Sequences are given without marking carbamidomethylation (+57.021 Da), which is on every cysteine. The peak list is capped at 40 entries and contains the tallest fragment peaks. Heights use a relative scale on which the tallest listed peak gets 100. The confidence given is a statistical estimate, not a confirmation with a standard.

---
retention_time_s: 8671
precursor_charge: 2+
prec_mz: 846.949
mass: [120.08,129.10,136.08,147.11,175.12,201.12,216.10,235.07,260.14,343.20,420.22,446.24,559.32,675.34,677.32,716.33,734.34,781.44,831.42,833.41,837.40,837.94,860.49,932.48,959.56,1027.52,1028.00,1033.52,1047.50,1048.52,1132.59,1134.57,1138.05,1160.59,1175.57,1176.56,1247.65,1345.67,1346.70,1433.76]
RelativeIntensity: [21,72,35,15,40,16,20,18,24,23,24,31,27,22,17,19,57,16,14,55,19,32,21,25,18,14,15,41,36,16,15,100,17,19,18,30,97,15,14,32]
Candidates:
1. MKSVITTVVGAADSASR	0.99
Calculated mass: 1691.8876 Da; Share of listed intensity explained: 58%; Cleavages seen: 10 of 16; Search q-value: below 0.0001; Observed mass: 1691.883 Da; Order taken from the database: M1-K2, S3-V4, A11-D13, S14-S16
Peak assignments: 175.12: y1; 201.12: int(TV); 260.14: b2; 420.22: y4; 446.24: b4; 559.32: b5; 677.32: y7; 716.33: y8-H2O; 734.34: y8; 833.41: y9; 837.94: prec-H2O²⁺; 860.49: b8; 932.48: y10; 959.56: b9; 1033.52: y11; 1134.57: y12; 1247.65: y13; 1433.76: y15

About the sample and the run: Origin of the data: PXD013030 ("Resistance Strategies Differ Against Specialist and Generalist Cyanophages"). Sample conditions: organism: Synechococcus; treatment: cyanophage infection. The protein sample was treated with trypsin for digestion. These are HCD spectra acquired on Q Exactive.